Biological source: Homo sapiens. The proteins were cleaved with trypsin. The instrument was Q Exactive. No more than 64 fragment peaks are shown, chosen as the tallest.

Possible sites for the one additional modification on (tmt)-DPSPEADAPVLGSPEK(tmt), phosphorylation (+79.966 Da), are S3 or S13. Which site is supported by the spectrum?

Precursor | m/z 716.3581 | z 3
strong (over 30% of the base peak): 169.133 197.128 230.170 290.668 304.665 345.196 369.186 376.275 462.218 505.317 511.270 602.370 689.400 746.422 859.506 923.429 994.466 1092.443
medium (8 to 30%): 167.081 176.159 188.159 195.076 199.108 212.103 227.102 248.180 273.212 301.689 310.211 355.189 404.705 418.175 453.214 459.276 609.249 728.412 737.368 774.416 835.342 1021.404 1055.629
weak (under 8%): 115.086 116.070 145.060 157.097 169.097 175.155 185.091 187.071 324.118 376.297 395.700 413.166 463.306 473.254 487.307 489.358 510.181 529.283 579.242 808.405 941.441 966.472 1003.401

The signal assigned to y4 at 689.400, y5 at 746.422 and b8 at 1092.443 is compatible with S3 and not with S13. Result: site S3, (tmt)-DPS(ph)PEADAPVLGSPEK(tmt).

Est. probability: 99%
Annotation:
y3: 602.370
y1: 376.275
whole tag: 230.170
y5: 746.422
int. PV-CO: 169.133
b3-H3PO4: 511.270
b1: 345.196
b7-H3PO4: 923.429
y2: 505.317
b8-H3PO4: 994.466
int. PV: 197.128
y4: 689.400
b8: 1092.443
y6: 859.506
b7: 1021.404
y3²⁺: 301.689
b5: 835.342
int. SP-H2O: 167.081
b5-H3PO4: 737.368
y5-H2O: 728.412
int. PE: 227.102
int. PVL: 310.211
y8: 1055.629
int. PE-CO: 199.108
b3: 609.249
int. AP: 169.097
int. AD: 187.071
y2-H2O: 487.307
int. SP-CO: 157.097
b7-H2O: 1003.401
int. SP: 185.091
b6-H3PO4: 808.405
int. PEAD: 413.166
int. GS: 145.060